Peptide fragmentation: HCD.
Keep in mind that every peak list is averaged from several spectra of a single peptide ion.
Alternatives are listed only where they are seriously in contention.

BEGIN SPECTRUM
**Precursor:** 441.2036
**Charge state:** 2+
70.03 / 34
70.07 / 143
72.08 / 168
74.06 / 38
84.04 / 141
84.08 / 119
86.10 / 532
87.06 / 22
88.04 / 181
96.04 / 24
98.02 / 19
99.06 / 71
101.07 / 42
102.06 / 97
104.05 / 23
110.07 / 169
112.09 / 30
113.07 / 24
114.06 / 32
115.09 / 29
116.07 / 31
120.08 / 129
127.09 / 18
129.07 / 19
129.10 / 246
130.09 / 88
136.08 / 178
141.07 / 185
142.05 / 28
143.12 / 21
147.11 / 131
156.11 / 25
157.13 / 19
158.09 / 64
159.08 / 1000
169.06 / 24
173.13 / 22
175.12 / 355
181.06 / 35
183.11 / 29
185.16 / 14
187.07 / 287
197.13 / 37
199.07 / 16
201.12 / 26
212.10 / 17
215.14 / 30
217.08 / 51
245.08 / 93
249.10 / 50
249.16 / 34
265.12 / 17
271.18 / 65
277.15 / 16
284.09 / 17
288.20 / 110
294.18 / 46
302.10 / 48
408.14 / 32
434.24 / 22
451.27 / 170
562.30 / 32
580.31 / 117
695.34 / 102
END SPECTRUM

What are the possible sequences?
* DADEYLR [very strong, 99%]

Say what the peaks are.
84.04 immonium E-H2O, 86.10 immonium L/I, 88.04 a1, 102.06 immonium E, 112.09 immonium R-NH3, 136.08 immonium Y, 158.09 y1-NH3, 159.08 a2, 169.06 b2-H2O, 175.12 y1, 187.07 b2, 217.08 internal-DE-CO, 245.08 internal-DE, 249.16 internal-YL-CO, 271.18 y2-NH3, 277.15 internal-YL, 284.09 b3-H2O, 288.20 y2, 302.10 b3, 408.14 internal-DEY, 434.24 y3-NH3, 451.27 y3, 562.30 y4-H2O, 580.31 y4, 695.34 y5